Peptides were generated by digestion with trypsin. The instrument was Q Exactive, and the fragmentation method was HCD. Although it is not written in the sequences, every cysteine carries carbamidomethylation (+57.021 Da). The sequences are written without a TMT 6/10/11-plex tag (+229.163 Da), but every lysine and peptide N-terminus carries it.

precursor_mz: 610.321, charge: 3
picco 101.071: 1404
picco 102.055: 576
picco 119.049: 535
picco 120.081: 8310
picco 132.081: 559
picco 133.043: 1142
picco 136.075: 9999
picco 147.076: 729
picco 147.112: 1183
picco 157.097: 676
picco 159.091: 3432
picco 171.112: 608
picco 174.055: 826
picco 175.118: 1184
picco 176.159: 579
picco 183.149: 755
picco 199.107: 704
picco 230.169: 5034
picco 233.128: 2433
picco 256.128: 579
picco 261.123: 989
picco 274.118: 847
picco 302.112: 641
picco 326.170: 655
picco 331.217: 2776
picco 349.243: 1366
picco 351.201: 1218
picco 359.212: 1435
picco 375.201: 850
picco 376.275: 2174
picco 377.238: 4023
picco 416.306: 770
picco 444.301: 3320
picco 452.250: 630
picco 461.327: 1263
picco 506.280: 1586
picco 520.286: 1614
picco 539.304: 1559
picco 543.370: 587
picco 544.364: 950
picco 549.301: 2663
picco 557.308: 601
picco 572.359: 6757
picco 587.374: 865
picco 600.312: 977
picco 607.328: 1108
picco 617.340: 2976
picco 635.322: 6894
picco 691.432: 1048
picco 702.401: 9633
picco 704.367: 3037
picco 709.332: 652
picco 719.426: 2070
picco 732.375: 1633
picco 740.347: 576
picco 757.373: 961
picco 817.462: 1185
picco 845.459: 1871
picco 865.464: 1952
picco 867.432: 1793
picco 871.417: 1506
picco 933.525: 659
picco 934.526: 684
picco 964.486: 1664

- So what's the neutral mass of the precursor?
  1827.941 Da = 3 × (m/z − 1.00728).

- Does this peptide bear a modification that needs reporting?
  None.

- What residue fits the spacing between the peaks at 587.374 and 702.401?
  Difference 115.027, in line with aspartate (D) (residue mass 115.027).

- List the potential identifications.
  FPIDYPYSPPTFR (confidence 0.99)

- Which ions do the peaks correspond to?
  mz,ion
120.081,F immonium
136.075,Y immonium
175.118,y1
230.169,tag ion
326.170,internal-PID
349.243,a1
377.238,b1
520.286,y4
587.374,b3
600.312,y5-17
617.340,y5
702.401,b4
704.367,y6
865.464,b5
867.432,y7
964.486,y8